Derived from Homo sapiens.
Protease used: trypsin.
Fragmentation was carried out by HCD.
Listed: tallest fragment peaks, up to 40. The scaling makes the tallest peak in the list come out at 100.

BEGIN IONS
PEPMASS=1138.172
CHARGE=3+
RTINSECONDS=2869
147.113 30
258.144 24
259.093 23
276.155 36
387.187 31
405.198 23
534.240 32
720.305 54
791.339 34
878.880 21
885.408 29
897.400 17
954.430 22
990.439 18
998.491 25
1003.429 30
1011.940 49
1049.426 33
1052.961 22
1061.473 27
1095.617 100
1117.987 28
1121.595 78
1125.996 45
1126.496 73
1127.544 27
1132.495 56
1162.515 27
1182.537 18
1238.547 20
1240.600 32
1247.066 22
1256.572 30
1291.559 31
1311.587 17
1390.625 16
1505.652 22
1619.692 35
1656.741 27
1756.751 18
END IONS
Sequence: (carb)-VAQREEELEETGNQHNDVEIEEAGEEEEK (99%)
Chemical formula: C137H214N40O62 | Backbone bonds with an ion: 18 of 28 | Protein match: Pinin (PNN, Q9H307) | Protein positions: 312-340 | Organism: Homo sapiens | Residues the ladder does not order: V1-E7, T11-Q14, G24-E25
Explained peaks:
- y(1), 147.113
- y(2)-H2O, 258.144
- internal-EE, 259.093
- y(2), 276.155
- y(3)-H2O, 387.187
- y(3), 405.198
- y(4), 534.240
- y(6), 720.305
- y(7), 791.339
- y(15)^2+, 878.880
- b(7), 885.408
- b(15)^2+, 897.400
- b(16)^2+, 954.430
- b(8), 998.491
- b(17)-NH3^2+, 1003.429
- b(17)^2+, 1011.940
- y(9), 1049.426
- b(18)-NH3^2+, 1052.961
- b(18)^2+, 1061.473
- b(19)^2+, 1125.996
- b(19)^2+ iso1, 1126.496
- b(9), 1127.544
- p-NH3^3+, 1132.495
- y(10), 1162.515
- b(20)^2+, 1182.537
- b(21)^2+, 1247.066
- b(10), 1256.572
- y(11), 1291.559
- b(22)^2+, 1311.587
- y(12), 1390.625
- y(13), 1505.652
- y(14), 1619.692
- b(14), 1656.741
- y(15), 1756.751